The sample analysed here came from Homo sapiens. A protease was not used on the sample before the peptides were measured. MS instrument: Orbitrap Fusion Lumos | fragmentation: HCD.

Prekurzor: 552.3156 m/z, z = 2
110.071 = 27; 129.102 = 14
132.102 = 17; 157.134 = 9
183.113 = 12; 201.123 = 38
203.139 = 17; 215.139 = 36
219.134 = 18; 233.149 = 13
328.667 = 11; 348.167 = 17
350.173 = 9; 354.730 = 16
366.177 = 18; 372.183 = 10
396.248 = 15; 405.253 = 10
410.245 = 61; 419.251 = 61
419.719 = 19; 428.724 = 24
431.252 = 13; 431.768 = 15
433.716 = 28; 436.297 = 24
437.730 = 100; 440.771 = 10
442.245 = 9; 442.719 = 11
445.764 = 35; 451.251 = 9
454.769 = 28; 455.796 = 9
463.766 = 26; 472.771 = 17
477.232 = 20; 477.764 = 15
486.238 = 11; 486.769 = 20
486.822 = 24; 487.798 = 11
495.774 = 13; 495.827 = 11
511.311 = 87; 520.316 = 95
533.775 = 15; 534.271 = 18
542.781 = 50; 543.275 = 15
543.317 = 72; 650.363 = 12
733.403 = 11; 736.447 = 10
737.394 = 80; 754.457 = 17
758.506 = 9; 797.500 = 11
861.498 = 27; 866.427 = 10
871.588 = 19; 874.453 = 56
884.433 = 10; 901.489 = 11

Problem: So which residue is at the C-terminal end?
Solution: Leucine or isoleucine (L/I)

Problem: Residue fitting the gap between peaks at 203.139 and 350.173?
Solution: The spacing comes out at 147.034. That corresponds to methionine (M) with oxidation, residue mass 147.035.

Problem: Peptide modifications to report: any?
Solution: Yes, list oxidation on M7.

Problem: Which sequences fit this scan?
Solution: EIKRNIM[Oxidation]AL
Estimated confidence: 99%

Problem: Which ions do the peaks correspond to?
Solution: 132.102 (y1) | 203.139 (y2) | 350.173 (y3) | 733.403 (y6) | 861.498 (y7) | 431.252 (y7^2) | 487.798 (y8^2) | 754.457 (b6) | 901.489 (b7) | 451.251 (b7^2) | 486.769 (b8^2) | 797.500 (y7-64) | 455.796 (y8-64^2) | 736.447 (b6-18) | 442.245 (b7-18^2) | 477.764 (b8-18^2) | 215.139 (a2) | 520.316 (precursor-64^2)
Probably co-isolated: EVHSRFQSL [z=2] - 219.134 (y2) | 366.177 (b3) | 650.363 (y5) | 737.394 (y6) | 874.453 (y7) | 884.433 (b7)